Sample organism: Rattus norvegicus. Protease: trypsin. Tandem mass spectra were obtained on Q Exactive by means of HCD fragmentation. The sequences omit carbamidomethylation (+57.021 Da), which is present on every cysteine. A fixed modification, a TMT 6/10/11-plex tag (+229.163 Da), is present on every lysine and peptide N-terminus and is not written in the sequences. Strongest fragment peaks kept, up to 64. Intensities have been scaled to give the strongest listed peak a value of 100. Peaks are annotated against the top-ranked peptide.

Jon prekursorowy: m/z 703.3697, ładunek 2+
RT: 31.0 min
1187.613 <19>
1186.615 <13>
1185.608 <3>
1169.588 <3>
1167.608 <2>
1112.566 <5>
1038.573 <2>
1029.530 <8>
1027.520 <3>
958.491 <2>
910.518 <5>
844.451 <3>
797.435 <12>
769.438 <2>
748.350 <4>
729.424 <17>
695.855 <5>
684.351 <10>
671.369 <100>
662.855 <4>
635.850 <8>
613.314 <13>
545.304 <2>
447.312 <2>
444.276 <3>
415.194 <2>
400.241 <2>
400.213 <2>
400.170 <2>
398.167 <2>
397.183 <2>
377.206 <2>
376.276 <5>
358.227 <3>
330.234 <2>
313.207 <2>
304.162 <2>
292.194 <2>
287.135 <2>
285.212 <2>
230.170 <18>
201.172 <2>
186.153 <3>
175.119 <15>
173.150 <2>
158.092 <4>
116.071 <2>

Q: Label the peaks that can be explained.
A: 175.119 y1 +R, 304.162 y2 +E, 545.304 y4 +LQ, 729.424 y6 +AI, 844.451 y7 +D, 958.491 y8 +N, 1029.530 y9 +A, 377.206 b1 +M[Oxidation], 748.350 b5, 158.092 y1-NH3, 287.135 y2-NH3, 415.194 y3-NH3, 613.314 b4-CH4SO, 684.351 b5-CH4SO, 797.435 b6-CH4SO, 910.518 b7-CH4SO, 1038.573 b8-CH4SO, 671.369 parent-CH4SO 2+, 230.170 cleaved tag

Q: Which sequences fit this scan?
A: M[Oxidation]ANDAILQER
Assignment confidence: 99%

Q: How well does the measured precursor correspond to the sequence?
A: The error is +1.0 ppm relative to the theoretical m/z of 703.3690.

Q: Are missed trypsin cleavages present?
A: No, none.